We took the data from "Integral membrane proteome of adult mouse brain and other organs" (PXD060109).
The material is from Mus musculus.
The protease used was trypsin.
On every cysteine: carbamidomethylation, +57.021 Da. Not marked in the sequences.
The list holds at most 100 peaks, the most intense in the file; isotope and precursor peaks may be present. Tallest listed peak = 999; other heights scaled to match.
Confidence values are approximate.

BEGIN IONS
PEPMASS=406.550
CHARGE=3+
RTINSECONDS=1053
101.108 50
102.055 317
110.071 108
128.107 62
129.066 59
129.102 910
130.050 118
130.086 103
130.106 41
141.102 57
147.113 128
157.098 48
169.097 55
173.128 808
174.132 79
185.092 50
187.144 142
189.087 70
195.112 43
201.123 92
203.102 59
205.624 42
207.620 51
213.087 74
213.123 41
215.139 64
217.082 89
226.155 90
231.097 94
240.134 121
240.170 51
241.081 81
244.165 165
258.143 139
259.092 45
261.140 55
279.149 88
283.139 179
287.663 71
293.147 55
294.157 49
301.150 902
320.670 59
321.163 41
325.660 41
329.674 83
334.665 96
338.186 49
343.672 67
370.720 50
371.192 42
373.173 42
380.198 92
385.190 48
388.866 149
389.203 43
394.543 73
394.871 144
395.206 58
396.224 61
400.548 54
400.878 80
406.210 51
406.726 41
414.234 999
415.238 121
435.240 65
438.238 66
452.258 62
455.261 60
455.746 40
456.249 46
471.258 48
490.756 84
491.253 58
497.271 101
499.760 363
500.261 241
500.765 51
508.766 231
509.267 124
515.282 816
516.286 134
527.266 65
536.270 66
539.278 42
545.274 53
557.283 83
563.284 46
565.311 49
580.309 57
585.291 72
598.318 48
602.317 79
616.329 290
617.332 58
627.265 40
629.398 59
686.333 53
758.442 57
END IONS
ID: KKSEETTID(-18.01)GK - 80%
Peak labels: 414.234 y4, 129.102 b2^2, 301.150 y3, 515.282 y5, 102.055 Imm-E, 616.329 y6, 283.139 y3-H2O, 187.144 internal-TI-CO, 258.143 y5^2, 516.286 y5 iso1, 147.113 y1, 415.238 y4 iso1, 130.086 y1-NH3, 497.271 y5-H2O, 231.097 internal-ET, 217.082 internal-SE, 241.081 internal-EE-H2O, 400.878 parent-NH3^3, 602.317 b5, 213.087 internal-ET-H2O, 585.291 b5-NH3, 189.087 internal-SE-CO, 343.672 b6-NH3^2, 536.270 b10^2, 527.266 b10-H2O^2, 215.139 internal-TI, 396.224 y4-H2O, 455.261 b4-H2O, 203.102 internal-TT, 617.332 y6 iso1, 293.147 b5-NH3^2, 400.548 parent-H2O^3, 545.274 y10^2, 686.333 b6-NH3, 207.620 y4^2, 240.170 b2-NH3, 185.092 internal-TT-H2O, 101.108 a1, 598.318 y6-H2O, 456.249 b4-NH3, 259.092 internal-EE